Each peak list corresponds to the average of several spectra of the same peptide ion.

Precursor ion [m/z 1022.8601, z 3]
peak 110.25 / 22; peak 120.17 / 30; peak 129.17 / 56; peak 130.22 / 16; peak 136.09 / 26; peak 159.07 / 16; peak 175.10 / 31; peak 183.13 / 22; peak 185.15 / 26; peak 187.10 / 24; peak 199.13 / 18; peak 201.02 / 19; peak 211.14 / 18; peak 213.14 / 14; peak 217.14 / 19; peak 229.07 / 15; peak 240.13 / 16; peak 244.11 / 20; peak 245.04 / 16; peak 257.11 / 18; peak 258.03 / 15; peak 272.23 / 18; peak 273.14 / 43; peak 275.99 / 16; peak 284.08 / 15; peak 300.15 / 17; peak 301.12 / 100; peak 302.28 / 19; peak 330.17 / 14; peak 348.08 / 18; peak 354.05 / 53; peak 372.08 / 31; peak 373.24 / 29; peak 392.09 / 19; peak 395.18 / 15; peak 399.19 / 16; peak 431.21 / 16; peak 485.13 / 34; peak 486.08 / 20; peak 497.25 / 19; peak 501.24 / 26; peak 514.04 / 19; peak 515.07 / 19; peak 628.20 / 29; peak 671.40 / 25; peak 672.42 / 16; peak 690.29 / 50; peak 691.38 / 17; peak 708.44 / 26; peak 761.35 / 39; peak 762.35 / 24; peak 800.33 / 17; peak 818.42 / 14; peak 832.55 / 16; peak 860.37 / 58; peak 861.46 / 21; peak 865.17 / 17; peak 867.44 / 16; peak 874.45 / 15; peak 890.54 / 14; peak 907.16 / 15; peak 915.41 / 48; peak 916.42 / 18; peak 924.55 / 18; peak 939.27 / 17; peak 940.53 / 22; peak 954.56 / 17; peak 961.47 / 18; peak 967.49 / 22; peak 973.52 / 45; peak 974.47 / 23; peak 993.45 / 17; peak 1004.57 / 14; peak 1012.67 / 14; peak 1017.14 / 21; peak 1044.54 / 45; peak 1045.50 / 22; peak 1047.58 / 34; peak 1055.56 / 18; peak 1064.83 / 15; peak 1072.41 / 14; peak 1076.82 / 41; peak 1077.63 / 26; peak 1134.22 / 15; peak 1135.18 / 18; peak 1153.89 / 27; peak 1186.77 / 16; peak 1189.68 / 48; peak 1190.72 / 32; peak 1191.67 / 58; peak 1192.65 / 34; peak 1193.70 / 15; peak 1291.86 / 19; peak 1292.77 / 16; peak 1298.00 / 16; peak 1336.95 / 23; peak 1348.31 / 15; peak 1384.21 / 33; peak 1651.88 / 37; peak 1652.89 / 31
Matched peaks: 120.17: F immonium, 136.09: Y immonium, 159.07: W immonium, 175.10: y1, 273.14: a2, 301.12: b2, 354.05: b3-H2O, 372.08: b3, 392.09: y3, 485.13: b4, 671.40: b5, 690.29: y6, 691.38: y6 13C, 708.44: b11²⁺, 761.35: y7, 762.35: y7 13C, 800.33: b6 or b13²⁺, 860.37: y8, 861.46: y8 13C, 890.54: y16²⁺, 915.41: b7, 916.42: b7 13C, 954.56: y17²⁺, 973.52: y9, 974.47: y9 13C, 1017.14: parent-H2O³⁺, 1044.54: y10, 1045.50: y10 13C, 1047.58: b17²⁺, 1076.82: y19²⁺, 1134.22: y20²⁺, 1153.89: b19²⁺, 1191.67: y11, 1192.65: y11 13C, 1291.86: y22²⁺, 1348.31: y23²⁺, 1384.21: y24²⁺, 1651.88: y15, 1652.89: y15 13C
Proposed peptide: HYALWEDPFKKPSYLFALVAGQLGC[+57.0215]R
Certainty: very strong
Mods: carbamidomethylation on C25; Molecular formula: C145H212N36O36S; Calculated mass: 3065.5586 Da; Explained intensity: 51%

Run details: Sample origin: Zea mays. Precursors were fragmented using HCD. Fragment tolerance: 0.5 m/z.